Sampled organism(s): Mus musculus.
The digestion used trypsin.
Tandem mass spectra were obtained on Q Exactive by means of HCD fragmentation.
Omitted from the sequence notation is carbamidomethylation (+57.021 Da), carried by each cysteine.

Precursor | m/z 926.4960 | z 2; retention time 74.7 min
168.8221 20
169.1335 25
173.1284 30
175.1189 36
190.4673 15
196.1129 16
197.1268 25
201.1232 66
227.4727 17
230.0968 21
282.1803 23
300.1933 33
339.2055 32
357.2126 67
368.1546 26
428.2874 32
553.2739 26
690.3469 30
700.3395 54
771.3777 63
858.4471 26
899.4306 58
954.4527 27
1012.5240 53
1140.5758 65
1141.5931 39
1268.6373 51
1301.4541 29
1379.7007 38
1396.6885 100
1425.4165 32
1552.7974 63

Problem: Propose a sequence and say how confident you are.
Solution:
#1 SLVGVQQQLQAFNTYR (near certain, 99%)

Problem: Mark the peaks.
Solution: {"173.1284": "a2", "175.1189": "y1", "201.1232": "b2", "282.1803": "b3-18", "300.1933": "b3", "339.2055": "b4-18", "357.2126": "b4", "553.2739": "y4", "690.3469": "y11-17(2+)", "700.3395": "y5", "771.3777": "y6", "899.4306": "y7", "1012.5240": "y8", "1140.5758": "y9", "1268.6373": "y10", "1396.6885": "y11", "1552.7974": "y13"}